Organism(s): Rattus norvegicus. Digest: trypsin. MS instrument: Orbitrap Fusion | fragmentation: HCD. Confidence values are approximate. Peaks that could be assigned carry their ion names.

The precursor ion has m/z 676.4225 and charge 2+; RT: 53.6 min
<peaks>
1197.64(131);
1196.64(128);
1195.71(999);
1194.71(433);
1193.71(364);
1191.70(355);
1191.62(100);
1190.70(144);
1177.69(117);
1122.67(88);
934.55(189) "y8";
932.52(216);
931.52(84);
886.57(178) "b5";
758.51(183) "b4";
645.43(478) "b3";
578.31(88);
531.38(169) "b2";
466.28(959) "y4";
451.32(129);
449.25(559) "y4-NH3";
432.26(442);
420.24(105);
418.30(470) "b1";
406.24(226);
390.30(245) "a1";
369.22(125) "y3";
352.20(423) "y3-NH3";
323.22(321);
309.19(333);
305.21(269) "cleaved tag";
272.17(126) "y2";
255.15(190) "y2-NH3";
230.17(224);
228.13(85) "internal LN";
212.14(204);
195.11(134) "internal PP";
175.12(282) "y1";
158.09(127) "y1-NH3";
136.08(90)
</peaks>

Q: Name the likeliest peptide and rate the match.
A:
- [+304.2071]-LLNIQPPPR (prob. 99%)

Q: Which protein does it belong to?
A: NADH dehydrogenase [ubiquinone] iron-sulfur protein 2, mitochondrial (Ndufs2, Q641Y2), residues 158 to 166; it is shared, with other genes numbering 1.

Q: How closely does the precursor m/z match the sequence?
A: Theory gives m/z 676.4227; the error is then -0.3 ppm.